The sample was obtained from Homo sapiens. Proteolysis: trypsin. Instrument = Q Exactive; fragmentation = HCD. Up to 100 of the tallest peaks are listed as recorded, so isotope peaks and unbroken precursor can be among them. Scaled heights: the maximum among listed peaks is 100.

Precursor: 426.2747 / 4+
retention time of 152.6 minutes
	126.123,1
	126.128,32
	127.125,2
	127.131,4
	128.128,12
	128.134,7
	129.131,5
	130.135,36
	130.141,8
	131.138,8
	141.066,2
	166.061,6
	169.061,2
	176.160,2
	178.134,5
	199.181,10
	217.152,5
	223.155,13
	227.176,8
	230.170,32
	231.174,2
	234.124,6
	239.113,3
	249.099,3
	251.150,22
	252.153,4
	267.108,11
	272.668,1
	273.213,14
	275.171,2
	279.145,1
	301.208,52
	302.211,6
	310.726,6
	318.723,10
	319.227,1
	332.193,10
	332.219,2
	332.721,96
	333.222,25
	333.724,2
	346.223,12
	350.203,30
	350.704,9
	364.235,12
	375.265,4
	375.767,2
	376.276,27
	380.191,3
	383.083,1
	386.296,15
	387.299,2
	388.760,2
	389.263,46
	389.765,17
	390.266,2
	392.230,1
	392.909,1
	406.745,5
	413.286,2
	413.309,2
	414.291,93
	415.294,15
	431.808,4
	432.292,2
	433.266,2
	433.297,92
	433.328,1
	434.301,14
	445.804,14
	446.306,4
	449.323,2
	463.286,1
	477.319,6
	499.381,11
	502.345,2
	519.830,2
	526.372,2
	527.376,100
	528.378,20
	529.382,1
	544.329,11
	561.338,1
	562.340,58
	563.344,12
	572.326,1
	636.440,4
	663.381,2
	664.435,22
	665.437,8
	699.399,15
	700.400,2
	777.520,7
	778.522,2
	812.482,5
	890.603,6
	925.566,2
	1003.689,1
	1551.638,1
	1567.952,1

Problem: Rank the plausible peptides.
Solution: [+229.1629]-ALLHLLLHEGK[+229.1629] (confidence 99%)

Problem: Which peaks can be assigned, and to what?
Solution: 126.123 tag reporter, 126.128 tag reporter, 127.125 tag reporter, 127.131 tag reporter, 128.128 tag reporter, 128.134 tag reporter, 129.131 tag reporter, 130.135 tag reporter, 130.141 tag reporter, 131.138 tag reporter, 199.181 int(LL-CO), 217.152 y2²⁺, 223.155 int(LH-CO), 227.176 int(LL), 230.170 cleaved tag, 231.174 cleaved tag iso1, 239.113 int(HE-CO), 249.099 int(HE-H2O), 251.150 int(LH), 252.153 int(LH) iso1, 267.108 int(HE), 272.668 y3-H2O²⁺, 273.213 a1, 301.208 b1, 302.211 b1 iso1, 332.721 b4²⁺, 333.222 b4²⁺ iso1, 333.724 b4²⁺ iso2, 350.203 y4²⁺, 350.704 y4²⁺ iso1, 364.235 int(LLH), 376.276 y1, 380.191 int(LHE), 386.296 a2, 387.299 a2 iso1, 389.263 b5²⁺, 389.765 b5²⁺ iso1, 390.266 b5²⁺ iso2, 406.745 y5²⁺, 414.291 b2, 415.294 b2 iso1, 433.297 y2, 434.301 y2 iso1, 445.804 b6²⁺, 446.306 b6²⁺ iso1, 463.286 y6²⁺, 477.319 int(LLHL), 499.381 a3, 502.345 b7²⁺, 519.830 y7²⁺, 527.376 b3, 528.378 b3 iso1, 529.382 b3 iso2, 544.329 y3-H2O, 562.340 y3, 563.344 y3 iso1, 636.440 a4, 664.435 b4, 665.437 b4 iso1, 699.399 y4, 700.400 y4 iso1, 777.520 b5, 778.522 b5 iso1, 812.482 y5, 890.603 b6, 925.566 y6, 1003.689 b7

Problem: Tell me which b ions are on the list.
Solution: b1, b2, b3, b4, b5, b6 and b7.

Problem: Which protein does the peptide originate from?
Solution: Complement C4-A (C4A, P0C0L4), residues 1268 to 1278; number of other genes with the same peptide: 1.

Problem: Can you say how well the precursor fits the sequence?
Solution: Compared with the calculated m/z (426.2750), the error amounts to -0.6 ppm.